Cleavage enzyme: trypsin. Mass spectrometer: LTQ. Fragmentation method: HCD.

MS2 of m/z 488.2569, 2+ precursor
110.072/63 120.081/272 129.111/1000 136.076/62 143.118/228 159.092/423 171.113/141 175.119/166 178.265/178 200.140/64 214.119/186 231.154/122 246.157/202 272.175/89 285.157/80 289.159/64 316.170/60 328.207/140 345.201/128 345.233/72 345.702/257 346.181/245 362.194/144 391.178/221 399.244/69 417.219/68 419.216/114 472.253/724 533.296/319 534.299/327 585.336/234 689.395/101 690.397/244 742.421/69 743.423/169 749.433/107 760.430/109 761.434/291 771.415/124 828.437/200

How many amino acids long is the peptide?
8 amino acid residues.

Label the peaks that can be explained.
y(1) +R 175.119; y(2) +A 246.157; y(4) +PE 472.253; y(5) +L 585.336; y(6) +W 771.415; y(7) +G 828.437; b(3) +FGW 391.178; imm(F) 120.081; imm(W) 159.092

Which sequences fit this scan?
FGWLPEAR
Match probability: 0.99

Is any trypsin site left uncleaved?
No site was missed.

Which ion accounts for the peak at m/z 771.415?
The signal at m/z 771.415 is annotated y(6): the last 6 residues (WLPEAR), charge 1+.